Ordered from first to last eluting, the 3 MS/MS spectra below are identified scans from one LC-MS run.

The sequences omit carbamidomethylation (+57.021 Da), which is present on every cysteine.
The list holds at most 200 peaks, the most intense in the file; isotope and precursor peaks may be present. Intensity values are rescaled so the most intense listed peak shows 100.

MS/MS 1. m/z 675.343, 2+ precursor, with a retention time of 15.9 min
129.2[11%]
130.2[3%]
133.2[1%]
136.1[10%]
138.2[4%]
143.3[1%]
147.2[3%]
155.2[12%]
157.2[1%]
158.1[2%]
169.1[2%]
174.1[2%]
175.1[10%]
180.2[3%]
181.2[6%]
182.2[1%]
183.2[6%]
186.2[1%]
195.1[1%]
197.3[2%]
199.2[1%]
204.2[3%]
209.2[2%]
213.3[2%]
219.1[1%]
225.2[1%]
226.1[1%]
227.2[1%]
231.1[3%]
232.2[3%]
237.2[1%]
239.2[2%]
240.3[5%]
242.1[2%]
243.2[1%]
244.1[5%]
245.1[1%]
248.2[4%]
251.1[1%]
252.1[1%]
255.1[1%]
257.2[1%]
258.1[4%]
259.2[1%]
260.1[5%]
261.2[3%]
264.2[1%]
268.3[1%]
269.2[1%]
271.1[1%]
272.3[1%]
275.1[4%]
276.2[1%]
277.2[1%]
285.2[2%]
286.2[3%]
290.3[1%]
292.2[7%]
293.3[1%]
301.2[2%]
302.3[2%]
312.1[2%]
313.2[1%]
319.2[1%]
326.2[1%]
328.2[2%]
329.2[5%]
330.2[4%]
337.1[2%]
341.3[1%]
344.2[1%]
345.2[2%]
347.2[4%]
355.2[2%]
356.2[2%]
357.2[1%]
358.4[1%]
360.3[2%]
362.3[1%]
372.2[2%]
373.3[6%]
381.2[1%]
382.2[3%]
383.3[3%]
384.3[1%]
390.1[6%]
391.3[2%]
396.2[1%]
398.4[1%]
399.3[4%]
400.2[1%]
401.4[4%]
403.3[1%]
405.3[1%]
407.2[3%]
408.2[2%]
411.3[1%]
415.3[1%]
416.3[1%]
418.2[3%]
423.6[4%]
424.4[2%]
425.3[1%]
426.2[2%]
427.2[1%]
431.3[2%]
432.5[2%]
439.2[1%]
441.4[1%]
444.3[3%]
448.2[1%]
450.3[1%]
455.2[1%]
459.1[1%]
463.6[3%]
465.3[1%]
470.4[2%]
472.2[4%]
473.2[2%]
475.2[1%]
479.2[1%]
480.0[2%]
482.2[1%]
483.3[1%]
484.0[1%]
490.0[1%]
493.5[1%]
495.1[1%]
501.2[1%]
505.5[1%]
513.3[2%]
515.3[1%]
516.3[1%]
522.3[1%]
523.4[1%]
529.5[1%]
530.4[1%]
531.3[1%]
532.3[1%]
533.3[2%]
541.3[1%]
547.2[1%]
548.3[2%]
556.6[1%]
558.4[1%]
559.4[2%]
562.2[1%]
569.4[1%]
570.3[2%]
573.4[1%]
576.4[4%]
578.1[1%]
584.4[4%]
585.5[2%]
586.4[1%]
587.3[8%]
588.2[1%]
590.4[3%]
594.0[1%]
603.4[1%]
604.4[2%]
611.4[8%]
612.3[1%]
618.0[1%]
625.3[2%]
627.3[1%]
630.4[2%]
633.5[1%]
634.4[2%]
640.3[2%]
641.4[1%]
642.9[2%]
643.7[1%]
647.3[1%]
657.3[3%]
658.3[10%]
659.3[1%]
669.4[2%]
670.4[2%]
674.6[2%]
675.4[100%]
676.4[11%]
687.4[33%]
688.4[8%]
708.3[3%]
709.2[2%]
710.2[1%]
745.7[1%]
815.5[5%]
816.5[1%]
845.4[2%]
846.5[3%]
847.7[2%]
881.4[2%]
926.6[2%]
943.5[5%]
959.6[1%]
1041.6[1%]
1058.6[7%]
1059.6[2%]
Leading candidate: YQDQKPGTSGLR
Conf.: 99%
Modifications: none
Calculated mass: 1348.6735 Da
Matched intensity: 17%
Cleavages seen: 8 of 11
Measured neutral mass: 1348.671 Da
Residues whose order the peaks leave open: Y1-Q2, T8-S9, G10-L11
Peak assignments: y1 = 175.1, a2 = 264.2, b2-NH3 = 275.1, b2 = 292.2, y3 = 345.2, b3-NH3 = 390.1, b3-NH3 isotope = 391.3, b3 = 407.2, y5 = 533.3, y6 = 590.4, y7-H2O = 669.4, y7 = 687.4, y7 isotope = 688.4, y8 = 815.5, y8 isotope = 816.5, y9 = 943.5, y10 = 1058.6, y10 isotope = 1059.6

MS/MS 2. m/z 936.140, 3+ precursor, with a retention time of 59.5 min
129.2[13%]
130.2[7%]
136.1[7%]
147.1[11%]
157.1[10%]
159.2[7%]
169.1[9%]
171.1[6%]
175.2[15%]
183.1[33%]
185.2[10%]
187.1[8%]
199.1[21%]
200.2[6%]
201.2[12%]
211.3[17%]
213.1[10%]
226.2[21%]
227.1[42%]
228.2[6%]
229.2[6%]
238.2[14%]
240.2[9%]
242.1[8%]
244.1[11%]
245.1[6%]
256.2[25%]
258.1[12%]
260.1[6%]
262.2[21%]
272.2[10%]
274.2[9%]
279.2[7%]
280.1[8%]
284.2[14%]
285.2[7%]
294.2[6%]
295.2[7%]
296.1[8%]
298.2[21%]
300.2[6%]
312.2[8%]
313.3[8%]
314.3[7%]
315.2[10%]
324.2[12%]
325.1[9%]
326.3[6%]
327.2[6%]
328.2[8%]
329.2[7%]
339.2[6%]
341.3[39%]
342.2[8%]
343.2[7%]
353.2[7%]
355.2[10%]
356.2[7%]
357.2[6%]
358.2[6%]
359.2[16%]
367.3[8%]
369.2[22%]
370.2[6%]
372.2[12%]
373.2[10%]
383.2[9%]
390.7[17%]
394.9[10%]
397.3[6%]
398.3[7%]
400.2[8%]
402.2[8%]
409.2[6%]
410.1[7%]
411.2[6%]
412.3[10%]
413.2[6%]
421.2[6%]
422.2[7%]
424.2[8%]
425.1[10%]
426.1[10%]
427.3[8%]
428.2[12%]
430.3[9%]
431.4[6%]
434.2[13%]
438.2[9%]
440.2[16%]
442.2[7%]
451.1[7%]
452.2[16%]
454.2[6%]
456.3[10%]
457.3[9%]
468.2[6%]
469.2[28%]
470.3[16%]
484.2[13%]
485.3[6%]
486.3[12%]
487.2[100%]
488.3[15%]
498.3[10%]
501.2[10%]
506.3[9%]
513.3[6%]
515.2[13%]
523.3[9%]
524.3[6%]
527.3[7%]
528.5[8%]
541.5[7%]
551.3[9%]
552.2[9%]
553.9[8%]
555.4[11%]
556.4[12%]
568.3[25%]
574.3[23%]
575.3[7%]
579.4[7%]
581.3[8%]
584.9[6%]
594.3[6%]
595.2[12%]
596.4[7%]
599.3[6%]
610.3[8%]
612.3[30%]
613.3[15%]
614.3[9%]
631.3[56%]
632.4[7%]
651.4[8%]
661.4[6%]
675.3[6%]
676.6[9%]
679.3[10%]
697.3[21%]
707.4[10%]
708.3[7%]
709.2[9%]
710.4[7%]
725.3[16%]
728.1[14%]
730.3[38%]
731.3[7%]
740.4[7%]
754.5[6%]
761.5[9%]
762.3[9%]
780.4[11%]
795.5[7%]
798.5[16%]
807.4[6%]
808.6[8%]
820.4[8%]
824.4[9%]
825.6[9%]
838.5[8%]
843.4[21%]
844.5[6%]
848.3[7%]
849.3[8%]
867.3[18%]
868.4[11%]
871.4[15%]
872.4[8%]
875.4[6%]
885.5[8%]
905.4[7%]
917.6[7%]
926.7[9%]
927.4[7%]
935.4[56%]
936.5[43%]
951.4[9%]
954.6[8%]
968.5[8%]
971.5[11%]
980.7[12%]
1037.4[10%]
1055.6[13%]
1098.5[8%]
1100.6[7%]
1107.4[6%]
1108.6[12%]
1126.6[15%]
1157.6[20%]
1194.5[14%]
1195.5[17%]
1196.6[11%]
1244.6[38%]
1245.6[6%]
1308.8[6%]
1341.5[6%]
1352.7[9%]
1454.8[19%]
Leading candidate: PSALAQETSLGAPEPLSGEQLVGSPQDK
Conf.: 99%
Modifications: none
Calculated mass: 2805.4032 Da
Matched intensity: 31%
Cleavages seen: 22 of 27
Measured neutral mass: 2805.398 Da
Residues whose order the peaks leave open: P1-S2, L10-A12, P13-E14, P25-Q26
Peak assignments: y1 = 147.1, a2 = 157.1, b2 = 185.2, y2-H2O or y4++ = 244.1, b3 = 256.2, y2 = 262.2, a4 = 341.3, b4 = 369.2, b4 isotope = 370.2, y3-H2O = 372.2, a5 = 412.3, b5 = 440.2, y4 = 487.2, y4 isotope = 488.3, b6 = 568.3, y5 = 574.3, y5 isotope = 575.3, y6 = 631.3, y6 isotope = 632.4, b7 = 697.3, b15++ = 725.3, y14++ = 728.1, y7 = 730.3, y7 isotope = 731.3, b8-H2O = 780.4, b8 = 798.5, b17++ or y8-H2O = 825.6, y8 = 843.4, y8 isotope = 844.5, b9 = 885.5, y9 = 971.5, b11 or y21++ = 1055.6, y10 = 1100.6, b12 = 1126.6, y11 = 1157.6, y12 = 1244.6, y12 isotope = 1245.6, b14 = 1352.7, y14 = 1454.8

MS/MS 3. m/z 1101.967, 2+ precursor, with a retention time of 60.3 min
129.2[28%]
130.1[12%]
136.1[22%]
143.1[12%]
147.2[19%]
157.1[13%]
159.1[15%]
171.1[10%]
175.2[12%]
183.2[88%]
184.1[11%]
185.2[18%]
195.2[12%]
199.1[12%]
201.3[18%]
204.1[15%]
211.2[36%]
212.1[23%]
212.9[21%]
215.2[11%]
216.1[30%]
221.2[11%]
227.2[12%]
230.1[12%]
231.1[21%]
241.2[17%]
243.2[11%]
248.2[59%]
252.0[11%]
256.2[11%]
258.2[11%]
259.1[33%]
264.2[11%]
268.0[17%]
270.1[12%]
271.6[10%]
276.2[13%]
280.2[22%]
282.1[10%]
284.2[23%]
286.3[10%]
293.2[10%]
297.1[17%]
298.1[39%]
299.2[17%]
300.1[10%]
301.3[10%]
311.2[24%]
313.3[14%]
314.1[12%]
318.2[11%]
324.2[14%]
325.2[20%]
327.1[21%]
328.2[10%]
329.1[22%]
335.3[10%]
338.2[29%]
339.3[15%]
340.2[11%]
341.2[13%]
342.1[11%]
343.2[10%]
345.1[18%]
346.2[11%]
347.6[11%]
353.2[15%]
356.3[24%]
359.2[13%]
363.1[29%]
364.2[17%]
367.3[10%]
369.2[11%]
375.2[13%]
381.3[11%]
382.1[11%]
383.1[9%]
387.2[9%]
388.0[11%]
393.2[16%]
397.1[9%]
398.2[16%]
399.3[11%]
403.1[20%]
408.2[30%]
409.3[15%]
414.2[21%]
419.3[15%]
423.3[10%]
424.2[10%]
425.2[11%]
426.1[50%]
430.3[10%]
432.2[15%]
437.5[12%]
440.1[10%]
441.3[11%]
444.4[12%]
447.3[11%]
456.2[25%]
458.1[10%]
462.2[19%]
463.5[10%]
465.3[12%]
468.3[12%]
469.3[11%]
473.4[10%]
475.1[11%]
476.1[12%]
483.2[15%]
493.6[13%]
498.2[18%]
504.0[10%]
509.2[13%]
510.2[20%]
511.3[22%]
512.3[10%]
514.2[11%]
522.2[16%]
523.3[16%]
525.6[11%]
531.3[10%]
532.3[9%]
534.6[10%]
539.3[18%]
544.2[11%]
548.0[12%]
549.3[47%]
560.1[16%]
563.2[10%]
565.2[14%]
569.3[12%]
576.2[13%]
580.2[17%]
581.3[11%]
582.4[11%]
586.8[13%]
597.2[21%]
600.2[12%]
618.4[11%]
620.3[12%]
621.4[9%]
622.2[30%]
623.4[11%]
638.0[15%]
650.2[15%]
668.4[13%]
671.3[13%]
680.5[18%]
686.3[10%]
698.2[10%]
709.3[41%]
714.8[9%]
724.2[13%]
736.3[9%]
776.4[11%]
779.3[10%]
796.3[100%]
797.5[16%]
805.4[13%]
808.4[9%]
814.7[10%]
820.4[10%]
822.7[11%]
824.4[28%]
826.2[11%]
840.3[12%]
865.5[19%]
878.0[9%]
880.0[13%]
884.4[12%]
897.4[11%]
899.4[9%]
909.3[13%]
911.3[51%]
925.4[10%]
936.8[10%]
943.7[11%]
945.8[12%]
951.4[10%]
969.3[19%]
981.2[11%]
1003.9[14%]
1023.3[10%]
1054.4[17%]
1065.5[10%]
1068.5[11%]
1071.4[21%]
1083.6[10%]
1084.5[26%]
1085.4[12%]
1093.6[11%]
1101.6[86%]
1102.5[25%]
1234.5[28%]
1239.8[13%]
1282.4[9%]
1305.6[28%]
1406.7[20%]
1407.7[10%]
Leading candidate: EEPLSQITAYCN[+0.9840]SCWDTK
Conf.: 99%
Modifications: deamidation on N12
Calculated mass: 2201.9245 Da
Matched intensity: 17%
Cleavages seen: 11 of 17
Measured neutral mass: 2201.919 Da
Residues whose order the peaks leave open: P3-T8
Peak assignments: imm. Y = 136.1, y1 = 147.2, imm. W = 159.1, a2 = 231.1, y2 = 248.2, b2 = 259.1, b3-H2O = 338.2, y3 = 363.1, a4 = 441.3, y4 = 549.3, y5 = 709.3, y6 = 796.3, y7 = 911.3, y8-NH3 = 1054.4, y8 = 1071.4, y9 = 1234.5, y10 = 1305.6

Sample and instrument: The sample comes from Homo sapiens. Proteomic profiling of nine commonly used hepatocellular carcinoma cell lines, with each cell line's digest fractionated by high-pH reversed-phase chromatography into six fractions and analysed by data-dependent LC-MS/MS. The aim is a proteome overview of the cell lines and a spectral library for DIA quantification. The runs here are the six fractions of one replicate of the HCCLM3 cell line. The sample: run type: fraction series; strain: HCCLM3; material: cultured cells; health: hepatocellular carcinoma; medium: DMEM with 10% fetal bovine serum; extract: whole-cell lysate tryptic peptides, high-pH reversed-phase fractionated; fraction: 3. Protein digestion was performed with trypsin. For these measurements the instrument was Q Exactive HF and fragmentation was done by HCD. Expect fragment mass errors of up to 0.5 m/z.